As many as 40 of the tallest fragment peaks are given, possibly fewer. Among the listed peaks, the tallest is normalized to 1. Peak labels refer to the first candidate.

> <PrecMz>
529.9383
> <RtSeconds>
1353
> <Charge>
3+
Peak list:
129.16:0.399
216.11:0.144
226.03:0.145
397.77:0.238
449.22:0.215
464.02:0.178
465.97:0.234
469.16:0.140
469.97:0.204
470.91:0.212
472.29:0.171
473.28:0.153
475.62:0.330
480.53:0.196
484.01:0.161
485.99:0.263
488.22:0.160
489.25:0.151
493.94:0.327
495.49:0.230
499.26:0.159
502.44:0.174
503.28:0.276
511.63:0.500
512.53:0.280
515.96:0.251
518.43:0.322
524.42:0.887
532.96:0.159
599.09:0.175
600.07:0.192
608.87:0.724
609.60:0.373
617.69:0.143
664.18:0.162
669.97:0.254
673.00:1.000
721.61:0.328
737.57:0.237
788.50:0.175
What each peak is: 788.50 -> y6, 515.96 -> y8^2, 608.87 -> y10^2, 673.00 -> y11^2, 449.22 -> y11^3, 737.57 -> y12^2, 721.61 -> b12^2, 129.16 -> y1-18, 226.03 -> b2-18, 216.11 -> a2, 664.18 -> b11^2 or y11-18^2
Peptide: NEKGEIEQERIDK, possible or NEKGEIEQERLDK, possible
Mass alone cannot separate the I and L versions.
Precursor neutral mass: 1586.793 Da

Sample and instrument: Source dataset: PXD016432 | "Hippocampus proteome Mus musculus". Material from Mus musculus was analysed. Protease for the digest: trypsin. Instrument used: Orbitrap Fusion ETD. Fragmentation used: HCD. Fragment m/z values are accurate only to about 0.5.